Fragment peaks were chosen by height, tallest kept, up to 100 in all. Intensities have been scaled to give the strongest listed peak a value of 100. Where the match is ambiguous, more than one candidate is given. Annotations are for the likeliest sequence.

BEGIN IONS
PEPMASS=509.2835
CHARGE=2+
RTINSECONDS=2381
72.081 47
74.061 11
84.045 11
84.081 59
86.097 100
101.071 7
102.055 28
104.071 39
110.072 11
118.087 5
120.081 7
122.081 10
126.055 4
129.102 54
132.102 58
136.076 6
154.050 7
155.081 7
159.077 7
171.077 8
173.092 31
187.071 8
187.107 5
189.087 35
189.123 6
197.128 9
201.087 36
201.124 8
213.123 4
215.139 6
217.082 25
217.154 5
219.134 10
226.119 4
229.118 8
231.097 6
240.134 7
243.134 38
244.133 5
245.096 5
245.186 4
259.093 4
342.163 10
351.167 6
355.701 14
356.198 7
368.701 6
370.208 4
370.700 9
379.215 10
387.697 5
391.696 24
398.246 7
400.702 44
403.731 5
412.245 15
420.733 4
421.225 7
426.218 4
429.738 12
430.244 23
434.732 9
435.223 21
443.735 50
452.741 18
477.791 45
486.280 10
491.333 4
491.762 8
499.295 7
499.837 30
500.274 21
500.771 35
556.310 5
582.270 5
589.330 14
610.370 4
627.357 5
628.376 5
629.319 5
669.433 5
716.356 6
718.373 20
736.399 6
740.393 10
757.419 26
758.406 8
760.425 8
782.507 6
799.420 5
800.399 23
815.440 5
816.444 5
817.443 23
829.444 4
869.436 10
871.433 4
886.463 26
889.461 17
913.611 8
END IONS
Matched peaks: 74.061 = imm. T; 84.045 = imm. E-H2O; 84.081 = imm. K-NH3; 86.097 = imm. L/I; 102.055 = imm. E; 132.102 = y1; 240.134 = b2-H2O; 243.134 = y2-H2O; 370.208 = b6-H2O^2; 370.700 = b6-NH3^2; 379.215 = b6^2; 434.732 = b7-H2O^2; 435.223 = b7-NH3^2; 443.735 = b7^2; 500.274 = precursor-H2O^2; 500.771 = precursor-NH3^2; 610.370 = b5-H2O; 628.376 = b5; 740.393 = b6-NH3; 757.419 = b6; 760.425 = y6; 869.436 = b7-NH3; 886.463 = b7; 889.461 = y7
Peptide matches:
1. KERLTEEL: 99%
Modifications: none | Elemental formula: C43H76N12O16 | Error: +2.2 ppm | Matched intensity: 39% | Bonds covered: 5 of 7 | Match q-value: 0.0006 | From protein: Structural maintenance of chromosomes protein 1A (SMC1A, Q14683) | Position in protein: 678-685 | Organism: Homo sapiens | Order not fixed by the main ion series: R3-T5

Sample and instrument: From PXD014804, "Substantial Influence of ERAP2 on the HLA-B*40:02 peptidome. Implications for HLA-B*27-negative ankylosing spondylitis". The specimen is from Homo sapiens. The sample: strain: HMy2.C1R transfected with HLA-B*40:02; material: B lymphoblastoid cells; extract: HLA class I-bound peptides (W6/32 immunoaffinity, acid elution). No digest: the peptides were measured without adding a protease. Which instrument and fragmentation? Q Exactive and HCD.